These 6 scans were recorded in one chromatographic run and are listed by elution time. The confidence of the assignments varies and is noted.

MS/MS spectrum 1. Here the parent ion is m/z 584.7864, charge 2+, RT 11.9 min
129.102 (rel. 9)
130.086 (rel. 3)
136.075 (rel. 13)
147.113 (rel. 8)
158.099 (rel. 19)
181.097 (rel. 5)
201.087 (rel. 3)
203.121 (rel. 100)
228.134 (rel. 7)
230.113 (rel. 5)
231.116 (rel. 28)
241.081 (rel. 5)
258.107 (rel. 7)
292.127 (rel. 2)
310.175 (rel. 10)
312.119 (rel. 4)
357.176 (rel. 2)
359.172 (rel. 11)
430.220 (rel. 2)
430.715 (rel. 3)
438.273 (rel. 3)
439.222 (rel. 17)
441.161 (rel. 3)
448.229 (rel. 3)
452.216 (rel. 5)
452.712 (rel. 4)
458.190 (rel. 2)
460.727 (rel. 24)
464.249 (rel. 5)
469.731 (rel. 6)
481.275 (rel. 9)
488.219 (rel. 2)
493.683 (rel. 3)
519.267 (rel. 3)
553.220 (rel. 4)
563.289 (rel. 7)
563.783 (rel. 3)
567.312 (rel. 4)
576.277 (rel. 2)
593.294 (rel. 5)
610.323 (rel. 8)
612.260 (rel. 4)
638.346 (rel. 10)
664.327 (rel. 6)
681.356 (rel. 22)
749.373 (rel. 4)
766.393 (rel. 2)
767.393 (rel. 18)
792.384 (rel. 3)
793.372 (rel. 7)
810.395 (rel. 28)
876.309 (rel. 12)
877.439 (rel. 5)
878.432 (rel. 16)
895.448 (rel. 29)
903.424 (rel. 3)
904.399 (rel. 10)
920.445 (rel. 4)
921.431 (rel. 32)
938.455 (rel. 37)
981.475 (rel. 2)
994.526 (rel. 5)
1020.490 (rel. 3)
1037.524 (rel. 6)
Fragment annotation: 147.113: y1 | 310.175: y2 | 481.275: y3 | 610.323: y4 | 681.356: y5 | 810.395: y6 | 938.455: y7 | 469.731: y7 2+ | 1037.524: y8 | 519.267: y8 2+ | 231.116: b2 | 359.172: b3 | 488.219: b4 | 129.102: y1-H2O | 130.086: y1-NH3 | 464.249: y3-NH3 | 593.294: y4-NH3 | 664.327: y5-NH3 | 792.384: y6-H2O | 793.372: y6-NH3 | 920.445: y7-H2O | 921.431: y7-NH3 | 460.727: y7-H2O 2+ | 1020.490: y8-NH3 | 203.121: a2 | 576.277: prec-NH3 2+ | 201.087: internal EA | 228.134: internal VQ | 230.113: internal QE-CO | 258.107: internal QE | 357.176: internal VQE | 458.190: internal QEAE | 136.075: imm Y
Potential peptides:
1) MVQEAEK[Carbamyl]YK (0.90)
Formula: C50H81N13O17S | Theoretical neutral mass: 1167.5594 Da | Share of listed intensity explained: 66% | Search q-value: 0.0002

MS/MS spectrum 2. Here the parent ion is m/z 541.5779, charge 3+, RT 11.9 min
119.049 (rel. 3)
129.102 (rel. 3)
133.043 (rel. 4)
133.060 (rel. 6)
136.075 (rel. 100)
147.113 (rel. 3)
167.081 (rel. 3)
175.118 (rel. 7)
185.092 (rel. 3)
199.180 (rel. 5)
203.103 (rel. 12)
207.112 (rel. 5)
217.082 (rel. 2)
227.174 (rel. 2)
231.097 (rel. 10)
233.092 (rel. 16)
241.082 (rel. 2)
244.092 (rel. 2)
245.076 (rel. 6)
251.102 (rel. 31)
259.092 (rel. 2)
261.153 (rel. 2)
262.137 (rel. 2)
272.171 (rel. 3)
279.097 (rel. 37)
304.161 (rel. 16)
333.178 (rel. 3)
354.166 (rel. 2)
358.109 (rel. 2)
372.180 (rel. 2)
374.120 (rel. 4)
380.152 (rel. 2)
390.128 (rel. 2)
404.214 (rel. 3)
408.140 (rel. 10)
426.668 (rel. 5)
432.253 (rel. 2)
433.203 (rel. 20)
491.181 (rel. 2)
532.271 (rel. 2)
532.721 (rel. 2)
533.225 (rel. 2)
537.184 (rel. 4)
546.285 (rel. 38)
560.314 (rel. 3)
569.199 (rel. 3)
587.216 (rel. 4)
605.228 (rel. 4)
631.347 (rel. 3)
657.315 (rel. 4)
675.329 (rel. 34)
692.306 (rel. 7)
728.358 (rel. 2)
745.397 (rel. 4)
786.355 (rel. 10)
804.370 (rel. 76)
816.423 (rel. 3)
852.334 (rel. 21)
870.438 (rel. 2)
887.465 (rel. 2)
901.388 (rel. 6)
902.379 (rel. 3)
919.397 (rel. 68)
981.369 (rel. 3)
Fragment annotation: 147.113: y1 | 261.153: y2 | 432.253: y3 | 560.314: y4 | 631.347: y5 | 745.397: y6 | 816.423: y7 | 887.465: y8 | 605.228: b5 | 129.102: y1-H2O | 728.358: y6-NH3 | 870.438: y8-NH3 | 358.109: b3-H2O | 587.216: b5-H2O | 233.092: a2
Potential peptides:
1) EMDQTMAANAQK[Carbamyl]NK (0.35)

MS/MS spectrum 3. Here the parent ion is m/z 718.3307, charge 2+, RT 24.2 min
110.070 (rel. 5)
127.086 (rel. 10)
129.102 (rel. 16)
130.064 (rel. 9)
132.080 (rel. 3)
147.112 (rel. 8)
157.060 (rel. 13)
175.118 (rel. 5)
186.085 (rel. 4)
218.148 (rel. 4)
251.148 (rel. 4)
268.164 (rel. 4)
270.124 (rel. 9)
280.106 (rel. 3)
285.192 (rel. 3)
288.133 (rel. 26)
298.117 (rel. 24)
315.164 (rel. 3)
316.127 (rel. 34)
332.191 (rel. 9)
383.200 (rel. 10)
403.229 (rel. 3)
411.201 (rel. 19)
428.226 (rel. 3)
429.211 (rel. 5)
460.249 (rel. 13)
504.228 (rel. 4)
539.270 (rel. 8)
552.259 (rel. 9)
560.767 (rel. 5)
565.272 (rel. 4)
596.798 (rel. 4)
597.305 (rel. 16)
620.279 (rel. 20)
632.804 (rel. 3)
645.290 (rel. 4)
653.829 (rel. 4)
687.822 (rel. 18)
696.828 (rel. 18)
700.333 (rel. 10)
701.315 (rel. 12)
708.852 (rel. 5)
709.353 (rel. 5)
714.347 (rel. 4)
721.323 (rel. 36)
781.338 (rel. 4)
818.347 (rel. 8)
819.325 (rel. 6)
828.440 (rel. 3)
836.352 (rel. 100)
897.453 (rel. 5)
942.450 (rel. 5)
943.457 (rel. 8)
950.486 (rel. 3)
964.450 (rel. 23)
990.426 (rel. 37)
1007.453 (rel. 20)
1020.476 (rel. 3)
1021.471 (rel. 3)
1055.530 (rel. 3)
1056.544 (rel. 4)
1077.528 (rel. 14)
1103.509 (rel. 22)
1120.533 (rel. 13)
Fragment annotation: 147.112: y1 | 218.148: y2 | 332.191: y3 | 403.229: y4 | 460.249: y5 | 620.279: y6 | 721.323: y7 | 836.352: y8 | 1007.453: y9 | 504.228: y9 2+ | 1120.533: y10 | 560.767: y10 2+ | 316.127: b2 | 429.211: b3 | 129.102: y1-H2O | 315.164: y3-NH3 | 818.347: y8-H2O | 819.325: y8-NH3 | 990.426: y9-NH3 | 1103.509: y10-NH3 | 552.259: y10-NH3 2+ | 298.117: b2-H2O | 411.201: b3-H2O | 288.133: a2 | 186.085: internal AN | 285.192: internal LK[Carbamyl]
Potential peptides:
1) EWLK[Carbamyl]DTC[Carbamidomethyl]GANAK (0.90)
Formula: C60H94N18O21S | Theoretical neutral mass: 1434.6562 Da | Share of listed intensity explained: 62% | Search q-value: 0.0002 | Protein: Barrier-to-autointegration factor (BANF1, O75531)

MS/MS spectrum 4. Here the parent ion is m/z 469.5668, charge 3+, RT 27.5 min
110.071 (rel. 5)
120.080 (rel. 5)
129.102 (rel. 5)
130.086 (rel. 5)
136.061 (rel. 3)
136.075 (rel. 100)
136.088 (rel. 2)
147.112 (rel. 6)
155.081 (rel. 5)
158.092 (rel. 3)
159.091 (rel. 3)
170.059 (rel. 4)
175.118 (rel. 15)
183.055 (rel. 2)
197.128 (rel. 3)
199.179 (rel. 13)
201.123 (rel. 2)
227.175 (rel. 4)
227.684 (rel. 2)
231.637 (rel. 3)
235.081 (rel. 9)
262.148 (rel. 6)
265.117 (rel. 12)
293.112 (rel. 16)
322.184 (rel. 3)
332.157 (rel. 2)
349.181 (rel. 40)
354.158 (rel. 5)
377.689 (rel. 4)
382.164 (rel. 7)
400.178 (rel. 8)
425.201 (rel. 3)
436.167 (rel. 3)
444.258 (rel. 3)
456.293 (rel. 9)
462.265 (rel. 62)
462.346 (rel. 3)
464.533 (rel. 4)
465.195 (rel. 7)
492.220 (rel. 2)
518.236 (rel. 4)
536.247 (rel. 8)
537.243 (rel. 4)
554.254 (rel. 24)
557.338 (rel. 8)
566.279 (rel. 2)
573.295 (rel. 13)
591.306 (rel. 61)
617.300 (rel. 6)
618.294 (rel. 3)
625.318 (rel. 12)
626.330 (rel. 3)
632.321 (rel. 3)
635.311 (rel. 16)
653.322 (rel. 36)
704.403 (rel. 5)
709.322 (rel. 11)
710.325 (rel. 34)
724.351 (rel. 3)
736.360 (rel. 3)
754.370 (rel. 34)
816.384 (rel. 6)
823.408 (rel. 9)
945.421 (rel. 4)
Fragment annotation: 175.118: y1 | 262.148: y2 | 349.181: y3 | 462.265: y4 | 231.637: y4 2+ | 591.306: y5 | 754.370: y6 | 377.689: y6 2+ | 400.178: b5 | 554.254: b7 | 653.322: b8 | 816.384: b9 | 945.421: b10 | 158.092: y1-NH3 | 332.157: y3-NH3 | 444.258: y4-H2O | 573.295: y5-H2O | 736.360: y6-H2O | 536.247: b7-H2O | 635.311: b8-H2O | 155.081: internal AT[Dehydrated] | 201.123: internal LS | 265.117: internal YE-CO | 293.112: internal YE | 136.075: imm Y
Potential peptides:
1) GAT[Dehydrated]TSPGVYELSSR (0.30)
2) GATT[Dehydrated]SPGVYELSSR (0.30)
3) GATTS[Dehydrated]PGVYELSSR (0.20)
The site of the modification is ambiguous.
Protein: IgGFc-binding protein (FCGBP, Q9Y6R7)

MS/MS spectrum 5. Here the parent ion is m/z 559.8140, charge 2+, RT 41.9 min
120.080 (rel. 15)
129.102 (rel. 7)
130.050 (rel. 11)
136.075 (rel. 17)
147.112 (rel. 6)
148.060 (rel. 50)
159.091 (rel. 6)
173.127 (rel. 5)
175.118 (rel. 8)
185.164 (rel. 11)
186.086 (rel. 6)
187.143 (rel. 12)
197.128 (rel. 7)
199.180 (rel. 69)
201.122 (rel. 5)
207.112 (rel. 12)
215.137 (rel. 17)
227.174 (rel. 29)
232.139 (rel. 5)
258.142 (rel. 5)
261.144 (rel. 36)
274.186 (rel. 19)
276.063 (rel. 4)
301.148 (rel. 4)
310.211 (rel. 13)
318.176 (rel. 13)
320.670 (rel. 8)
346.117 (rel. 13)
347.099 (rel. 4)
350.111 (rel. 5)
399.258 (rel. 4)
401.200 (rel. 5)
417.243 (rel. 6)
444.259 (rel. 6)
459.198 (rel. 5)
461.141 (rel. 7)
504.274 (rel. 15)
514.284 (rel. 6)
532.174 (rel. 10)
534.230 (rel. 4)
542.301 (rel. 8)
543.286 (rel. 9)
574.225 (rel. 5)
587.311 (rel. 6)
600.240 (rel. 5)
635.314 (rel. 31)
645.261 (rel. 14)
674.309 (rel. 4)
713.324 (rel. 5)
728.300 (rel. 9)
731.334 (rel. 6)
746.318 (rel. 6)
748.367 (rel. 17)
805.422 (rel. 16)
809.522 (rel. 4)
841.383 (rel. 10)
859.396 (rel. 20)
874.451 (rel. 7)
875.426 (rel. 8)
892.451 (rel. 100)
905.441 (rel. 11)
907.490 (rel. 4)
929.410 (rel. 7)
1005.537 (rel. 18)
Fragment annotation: 147.112: y1 | 318.176: y3 | 417.243: y4 | 504.274: y5 | 635.314: y6 | 805.422: y8 | 892.451: y9 | 1005.537: y10 | 227.174: b2 | 129.102: y1-H2O | 301.148: y3-NH3 | 874.451: y9-H2O | 875.426: y9-NH3 | 199.180: a2 | 258.142: internal LSG
Potential peptides:
1) ILSGIMSVNGK (0.99)
Formula: C48H87N13O15S | Theoretical neutral mass: 1117.6165 Da | Share of listed intensity explained: 41% | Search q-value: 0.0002

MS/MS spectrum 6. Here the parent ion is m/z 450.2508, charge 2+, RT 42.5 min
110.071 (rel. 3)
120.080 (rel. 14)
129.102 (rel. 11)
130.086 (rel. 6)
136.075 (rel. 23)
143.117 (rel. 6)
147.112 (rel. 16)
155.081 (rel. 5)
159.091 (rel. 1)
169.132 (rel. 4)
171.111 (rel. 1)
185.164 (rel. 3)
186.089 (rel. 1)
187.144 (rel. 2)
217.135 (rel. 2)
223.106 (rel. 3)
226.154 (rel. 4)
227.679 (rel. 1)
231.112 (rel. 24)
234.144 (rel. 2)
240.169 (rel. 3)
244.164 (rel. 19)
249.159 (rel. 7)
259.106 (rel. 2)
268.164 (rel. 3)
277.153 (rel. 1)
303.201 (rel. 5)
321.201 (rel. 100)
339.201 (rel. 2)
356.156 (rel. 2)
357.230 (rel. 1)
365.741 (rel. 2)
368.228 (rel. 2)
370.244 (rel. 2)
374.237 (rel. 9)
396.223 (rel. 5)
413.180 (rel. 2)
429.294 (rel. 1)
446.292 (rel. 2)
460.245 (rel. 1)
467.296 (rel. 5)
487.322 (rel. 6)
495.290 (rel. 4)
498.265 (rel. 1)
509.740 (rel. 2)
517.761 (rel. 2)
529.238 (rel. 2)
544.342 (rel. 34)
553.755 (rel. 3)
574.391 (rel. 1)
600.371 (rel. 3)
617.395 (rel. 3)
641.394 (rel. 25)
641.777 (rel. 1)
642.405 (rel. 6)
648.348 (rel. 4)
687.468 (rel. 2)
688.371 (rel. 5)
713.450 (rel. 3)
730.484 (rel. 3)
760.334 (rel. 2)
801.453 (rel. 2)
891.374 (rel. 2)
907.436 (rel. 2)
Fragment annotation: 147.112: y1 | 303.201: y3 | 374.237: y4 | 487.322: y5 | 244.164: y5 2+ | 544.342: y6 | 641.394: y7 | 321.201: y7 2+ | 259.106: b2 | 356.156: b3 | 413.180: b4 | 129.102: y1-H2O | 130.086: y1-NH3 | 231.112: a2 | 143.117: internal GL-CO | 155.081: internal PG | 171.111: internal GL | 268.164: internal PGL | 339.201: internal PGLA | 396.223: internal PGLAG | 495.290: internal PGLAGV | 120.080: imm F
Potential peptides:
1) [Glu->pyro-Glu]-EFPGLAGVK (0.75)

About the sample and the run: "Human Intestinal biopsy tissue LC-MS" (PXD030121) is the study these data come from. The analysed material came from Homo sapiens. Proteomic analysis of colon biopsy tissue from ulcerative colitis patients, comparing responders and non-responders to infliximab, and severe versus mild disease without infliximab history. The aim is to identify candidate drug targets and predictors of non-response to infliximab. Sample details: material: colon biopsy tissue; clinical group: severe ulcerative colitis; treatment: none (no infliximab history). The peptides result from digestion with trypsin. Recorded with HCD fragmentation (instrument: Orbitrap Exploris 480).